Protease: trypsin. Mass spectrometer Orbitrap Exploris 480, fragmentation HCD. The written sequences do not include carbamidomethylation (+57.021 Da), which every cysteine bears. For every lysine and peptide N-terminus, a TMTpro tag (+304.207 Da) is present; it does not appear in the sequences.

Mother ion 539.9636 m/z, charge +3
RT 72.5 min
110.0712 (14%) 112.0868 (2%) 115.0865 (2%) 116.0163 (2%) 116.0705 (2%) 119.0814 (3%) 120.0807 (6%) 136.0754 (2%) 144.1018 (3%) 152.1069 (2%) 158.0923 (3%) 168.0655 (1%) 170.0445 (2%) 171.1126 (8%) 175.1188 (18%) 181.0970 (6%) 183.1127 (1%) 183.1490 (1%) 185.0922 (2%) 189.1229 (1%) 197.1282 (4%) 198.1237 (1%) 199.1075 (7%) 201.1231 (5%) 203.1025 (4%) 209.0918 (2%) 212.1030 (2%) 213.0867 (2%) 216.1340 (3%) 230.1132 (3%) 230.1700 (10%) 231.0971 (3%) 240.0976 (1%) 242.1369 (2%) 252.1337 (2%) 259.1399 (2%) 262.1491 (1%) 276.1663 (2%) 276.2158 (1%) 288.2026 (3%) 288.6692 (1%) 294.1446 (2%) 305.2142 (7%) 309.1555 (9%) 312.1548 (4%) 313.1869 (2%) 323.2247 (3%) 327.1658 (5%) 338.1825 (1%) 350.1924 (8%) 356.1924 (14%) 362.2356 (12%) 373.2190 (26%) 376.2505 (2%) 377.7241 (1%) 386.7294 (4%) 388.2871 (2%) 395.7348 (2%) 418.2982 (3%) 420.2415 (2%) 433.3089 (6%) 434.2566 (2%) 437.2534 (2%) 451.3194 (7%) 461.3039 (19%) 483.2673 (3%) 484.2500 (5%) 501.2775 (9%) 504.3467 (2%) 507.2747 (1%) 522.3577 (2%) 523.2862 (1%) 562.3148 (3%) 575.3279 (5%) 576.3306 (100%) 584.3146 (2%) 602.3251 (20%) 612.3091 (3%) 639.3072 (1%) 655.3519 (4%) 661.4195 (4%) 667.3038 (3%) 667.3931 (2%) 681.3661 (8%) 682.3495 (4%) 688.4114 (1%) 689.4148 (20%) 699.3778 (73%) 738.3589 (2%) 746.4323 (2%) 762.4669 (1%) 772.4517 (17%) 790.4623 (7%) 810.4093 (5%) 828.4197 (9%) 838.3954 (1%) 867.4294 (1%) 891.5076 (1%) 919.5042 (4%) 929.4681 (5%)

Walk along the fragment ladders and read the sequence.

From precursor m/z 539.9636 and charge 3+, the neutral mass comes to 1616.869 Da.

y ions in order from the C-terminus, measured from water plus a proton (19.018):
y1 175.1188: +156.1010 = R
y2 276.1663: +101.0475 = T
y3 373.2190: +97.0527 = P
y4 501.2775: +128.0585 = Q
y5 602.3251: +101.0476 = T
y6 699.3778: +97.0527 = P
y7 828.4197: +129.0419 = E
y8 929.4681: +101.0484 = T
Step from the final y ion to the whole peptide (MH+): 688.41 = residues left unassigned

From the N-terminus, the b series, with one proton (1.007) as its origin:
b1 362.2356: +361.2283 = G with the terminal +304.21
b2 461.3039: +99.0683 = V
b3 576.3306: +115.0267 = D
b4 689.4148: +113.0842 = L/I
b5 790.4623: +101.0475 = T
b6 919.5042: +129.0419 = E

The peptide in the match is GVDLTEPTQPTR, at 1616.869 Da by calculation. The masses do not tell L from I, so that choice is not read from the ladders.

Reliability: 99%
Marked peaks: {"imm. R-NH3": 112.09, "y1-NH3": 158.09, "int(PT-CO)": 171.11, "y1": 175.12, "int(PT-H2O)": 181.10, "int(PT)": 199.11, "int(TE-CO)": 203.10, "int(TQ-H2O)": 212.10, "int(TE-H2O)": 213.09, "int(TQ)": 230.11, "int(TE)": 231.10, "y4-H2O++": 242.14, "y2-NH3": 259.14, "y2": 276.17, "whole tag": 305.21, "int(PTQ-H2O)": 309.16, "int(PTQ)": 327.17, "y6++": 350.19, "y3-NH3": 356.19, "b1": 362.24, "y3": 373.22, "a2": 433.31, "b2": 461.30, "y4-H2O": 483.27, "y4-NH3": 484.25, "y4": 501.28, "b3": 576.33, "y5-H2O": 584.31, "y5": 602.33, "a4": 661.42, "y6-H2O": 681.37, "y6-NH3": 682.35, "b4": 689.41, "y6": 699.38, "a5": 762.47, "b5-H2O": 772.45, "b5": 790.46, "y7-H2O": 810.41, "y7": 828.42, "a6": 891.51, "b6": 919.50, "y8": 929.47}